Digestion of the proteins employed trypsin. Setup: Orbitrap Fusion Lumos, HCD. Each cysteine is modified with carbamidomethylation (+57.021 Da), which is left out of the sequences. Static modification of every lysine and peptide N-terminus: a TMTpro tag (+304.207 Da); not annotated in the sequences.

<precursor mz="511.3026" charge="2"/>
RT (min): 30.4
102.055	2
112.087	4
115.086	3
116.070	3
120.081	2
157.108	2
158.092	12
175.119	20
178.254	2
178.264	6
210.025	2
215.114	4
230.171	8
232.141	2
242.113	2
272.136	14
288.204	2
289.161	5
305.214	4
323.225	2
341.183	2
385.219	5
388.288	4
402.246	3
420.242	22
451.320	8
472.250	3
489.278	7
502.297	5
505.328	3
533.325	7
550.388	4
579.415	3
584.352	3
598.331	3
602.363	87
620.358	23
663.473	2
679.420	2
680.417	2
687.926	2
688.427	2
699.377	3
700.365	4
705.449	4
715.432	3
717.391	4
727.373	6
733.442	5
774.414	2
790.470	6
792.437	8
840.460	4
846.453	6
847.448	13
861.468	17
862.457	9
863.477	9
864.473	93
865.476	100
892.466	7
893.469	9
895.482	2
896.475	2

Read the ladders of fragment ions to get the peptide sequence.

Precursor (2+) at m/z 511.3026: neutral mass 1020.591 Da.

y ions: C-terminus first, starting mass water plus a proton (19.018):
y1 175.119: +156.101 = R
y2 232.141: +57.022 = G
y3 289.161: +57.020 = G
y4 402.246: +113.085 = L/I
y5 489.278: +87.032 = S
y6 602.363: +113.085 = L/I
Delta (MH+ - last y): 419.23 = D with the terminal +304.21

b ions: N-terminus first, starting mass one proton (1.007):
b1 420.242: +419.235 = D with the terminal +304.21
b2 533.325: +113.083 = L/I
b3 620.358: +87.033 = S
b4 733.442: +113.084 = L/I
b5 790.470: +57.028 = G
Remainder from the last b ion to MH+ minus water: 213.12 = maybe G + R, or N + V; order not shown

With a calculated mass of 1020.589 Da, DISIGGR is the matched peptide. The ladders do not distinguish L from I.

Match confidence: high, 99%
Labelled peaks: 175.119: y1; 232.141: y2; 289.161: y3; 402.246: y4; 489.278: y5; 602.363: y6; 420.242: b1; 533.325: b2; 620.358: b3; 733.442: b4; 790.470: b5; 157.108: y1-H2O; 158.092: y1-NH3; 215.114: y2-NH3; 272.136: y3-NH3; 385.219: y4-NH3; 472.250: y5-NH3; 584.352: y6-H2O; 715.432: b4-H2O; 505.328: a2; 705.449: a4; 502.297: precursor-H2O^2; 112.087: immonium R-NH3; 305.214: intact tag